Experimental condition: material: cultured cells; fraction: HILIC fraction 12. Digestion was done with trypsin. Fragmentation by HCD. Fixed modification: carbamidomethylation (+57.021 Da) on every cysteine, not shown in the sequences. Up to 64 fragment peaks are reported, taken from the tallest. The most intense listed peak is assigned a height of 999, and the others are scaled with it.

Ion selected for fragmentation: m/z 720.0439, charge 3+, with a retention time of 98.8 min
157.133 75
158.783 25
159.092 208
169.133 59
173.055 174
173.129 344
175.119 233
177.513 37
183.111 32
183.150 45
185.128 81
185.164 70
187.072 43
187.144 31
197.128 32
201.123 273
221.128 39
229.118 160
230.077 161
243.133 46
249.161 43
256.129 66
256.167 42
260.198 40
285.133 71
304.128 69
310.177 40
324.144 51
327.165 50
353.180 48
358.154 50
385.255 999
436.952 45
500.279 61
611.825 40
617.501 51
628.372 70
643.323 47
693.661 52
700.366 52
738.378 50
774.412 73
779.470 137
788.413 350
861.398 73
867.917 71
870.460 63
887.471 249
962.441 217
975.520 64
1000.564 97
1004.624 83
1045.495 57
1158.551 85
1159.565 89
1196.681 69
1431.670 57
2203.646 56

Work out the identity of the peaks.
  175.12 y1
  385.26 y3
  500.28 y4
  628.37 y5
  788.41 y6
  887.47 y7
  1000.56 y8
  1196.68 y10
  173.06 b1
  230.08 b2
  861.40 b7
  962.44 b8
  1158.55 b10
  870.46 y7-NH3
  169.13 internal-PV-CO
  173.13 internal-IS-CO
  183.11 internal-IS-H2O
  197.13 internal-PV
  201.12 internal-IS
  285.13 internal-FH

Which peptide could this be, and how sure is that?
[Carbamyl]-EGISFHFTPVLVCKDPIR
Reliability: confident, 99%

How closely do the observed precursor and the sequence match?
Calculation gives m/z 720.0420, hence an error of +2.7 ppm.

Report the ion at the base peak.
The peak at m/z 385.255 comes from y3, that is, the last 3 residues (PIR), charge 1+.

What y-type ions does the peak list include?
y1, y3, y4, y5, y6, y7, y8 and y10.

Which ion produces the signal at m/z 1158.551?
You are looking at b10 at m/z 1158.551, which corresponds to the first 10 residues (EGISFHFTPV), charge 1+.